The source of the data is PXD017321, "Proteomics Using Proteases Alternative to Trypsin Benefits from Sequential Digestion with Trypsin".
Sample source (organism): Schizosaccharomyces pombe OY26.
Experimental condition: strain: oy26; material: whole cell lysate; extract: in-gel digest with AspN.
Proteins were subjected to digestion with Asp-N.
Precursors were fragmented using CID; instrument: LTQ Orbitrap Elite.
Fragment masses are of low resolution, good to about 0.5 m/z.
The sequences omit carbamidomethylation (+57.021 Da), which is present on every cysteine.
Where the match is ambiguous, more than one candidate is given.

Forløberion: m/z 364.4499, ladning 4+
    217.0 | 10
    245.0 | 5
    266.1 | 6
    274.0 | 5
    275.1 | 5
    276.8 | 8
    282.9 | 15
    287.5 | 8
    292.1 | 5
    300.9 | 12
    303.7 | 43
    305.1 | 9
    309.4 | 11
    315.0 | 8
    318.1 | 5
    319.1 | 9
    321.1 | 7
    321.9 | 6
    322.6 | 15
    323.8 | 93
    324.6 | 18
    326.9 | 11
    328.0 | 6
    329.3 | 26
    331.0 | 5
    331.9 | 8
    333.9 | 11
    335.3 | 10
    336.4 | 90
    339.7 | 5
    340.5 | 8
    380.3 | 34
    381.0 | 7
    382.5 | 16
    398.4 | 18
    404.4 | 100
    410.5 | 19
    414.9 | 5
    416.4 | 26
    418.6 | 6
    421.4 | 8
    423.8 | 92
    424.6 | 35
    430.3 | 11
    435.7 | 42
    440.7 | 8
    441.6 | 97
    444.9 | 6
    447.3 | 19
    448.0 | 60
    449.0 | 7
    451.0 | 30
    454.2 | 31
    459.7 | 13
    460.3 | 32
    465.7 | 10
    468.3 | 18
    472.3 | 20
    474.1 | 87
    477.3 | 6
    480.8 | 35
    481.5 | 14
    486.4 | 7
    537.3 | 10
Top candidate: DEHINSLVRKML - 0.99
Mods: none | Formula: C62H107N19O19S | Calculated monoisotopic mass: 1453.7711 Da | Precursor mass error: -0.4 ppm | Bonds covered: 4 of 11 | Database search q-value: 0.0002 | From protein: Large ribosomal subunit protein uL30C (rpl701, O60143) | Residues: 240-251 | Species: Schizosaccharomyces pombe
Fragment assignments: 380.3 y6++; 423.8 y7++; 480.8 y8++; 537.3 y9++; 217.0 a2